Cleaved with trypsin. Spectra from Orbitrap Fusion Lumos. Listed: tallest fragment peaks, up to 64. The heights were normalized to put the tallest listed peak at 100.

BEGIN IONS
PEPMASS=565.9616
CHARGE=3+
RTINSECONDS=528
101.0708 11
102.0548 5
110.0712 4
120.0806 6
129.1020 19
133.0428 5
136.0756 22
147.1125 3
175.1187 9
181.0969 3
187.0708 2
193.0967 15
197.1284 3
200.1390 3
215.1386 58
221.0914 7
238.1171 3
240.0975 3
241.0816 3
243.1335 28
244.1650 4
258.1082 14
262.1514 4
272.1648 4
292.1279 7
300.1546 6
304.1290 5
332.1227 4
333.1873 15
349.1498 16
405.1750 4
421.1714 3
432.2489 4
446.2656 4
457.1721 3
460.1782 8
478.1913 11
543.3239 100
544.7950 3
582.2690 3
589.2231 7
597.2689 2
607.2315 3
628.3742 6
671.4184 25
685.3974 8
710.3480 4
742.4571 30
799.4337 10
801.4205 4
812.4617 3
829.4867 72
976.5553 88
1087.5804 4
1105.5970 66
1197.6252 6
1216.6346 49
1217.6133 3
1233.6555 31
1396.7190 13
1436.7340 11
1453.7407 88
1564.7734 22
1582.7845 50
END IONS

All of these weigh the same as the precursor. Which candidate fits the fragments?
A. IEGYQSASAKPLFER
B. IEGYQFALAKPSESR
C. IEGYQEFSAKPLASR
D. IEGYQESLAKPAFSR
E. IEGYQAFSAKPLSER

Answer: C

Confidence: firm
Interpreted peaks: 175.1187 is y1, 262.1514 is y2, 333.1873 is y3, 543.3239 is y5, 272.1648 is y5++, 671.4184 is y6, 742.4571 is y7, 829.4867 is y8, 976.5553 is y9, 1105.5970 is y10, 1233.6555 is y11, 1396.7190 is y12, 1453.7407 is y13, 1582.7845 is y14, 243.1335 is b2, 300.1546 is b3, 812.4617 is y8-NH3, 1087.5804 is y10-H2O, 544.7950 is y10-NH3++, 1216.6346 is y11-NH3, 1564.7734 is y14-H2O, 215.1386 is a2, 187.0708 is EG internal, 193.0967 is GY-CO internal, 200.1390 is AK internal, 221.0914 is GY internal, 240.0975 is QE-H2O internal, 258.1082 is QE internal, 292.1279 is YQ internal, 349.1498 is GYQ internal, 405.1750 is QEF internal, 421.1714 is YQE internal, 478.1913 is EGYQ internal, 101.0708 is immonium Q, 102.0548 is immonium E, 120.0806 is immonium F, 136.0756 is immonium Y